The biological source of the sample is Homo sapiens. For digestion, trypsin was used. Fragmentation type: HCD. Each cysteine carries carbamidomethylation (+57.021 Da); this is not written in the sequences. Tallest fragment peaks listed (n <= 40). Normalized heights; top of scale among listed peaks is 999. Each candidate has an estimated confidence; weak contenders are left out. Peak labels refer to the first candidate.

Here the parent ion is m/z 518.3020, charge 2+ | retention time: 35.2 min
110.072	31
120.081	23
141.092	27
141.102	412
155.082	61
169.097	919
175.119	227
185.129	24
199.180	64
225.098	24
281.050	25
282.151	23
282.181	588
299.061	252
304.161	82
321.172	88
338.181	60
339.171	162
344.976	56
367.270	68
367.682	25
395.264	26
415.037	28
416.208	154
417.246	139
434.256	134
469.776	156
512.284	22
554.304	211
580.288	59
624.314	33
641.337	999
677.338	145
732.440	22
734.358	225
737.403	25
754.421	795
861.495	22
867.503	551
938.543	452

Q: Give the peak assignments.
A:
- 175.12: y(1) +R
- 304.16: y(2) +E
- 417.25: y(3) +L
- 554.30: y(4) +H
- 641.34: y(5) +S
- 321.17: y(5)++
- 754.42: y(6) +I
- 867.50: y(7) +L
- 434.26: y(7)++
- 938.54: y(8) +A
- 469.78: y(8)++
- 169.10: b(2) +PA
- 282.18: b(3) +L
- 395.26: b(4) +I
- 732.44: b(7) +SHL
- 624.31: y(5)-NH3
- 141.10: a(2)
- 367.27: a(4)
- 185.13: AL internal
- 225.10: SH internal
- 338.18: ISH internal
- 110.07: imm(H)

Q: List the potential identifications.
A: PALISHLER - firm

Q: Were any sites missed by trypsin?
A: The peptide contains none.

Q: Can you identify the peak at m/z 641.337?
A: Peak m/z 641.337 -> y(5): the last 5 residues (SHLER), charge 1+.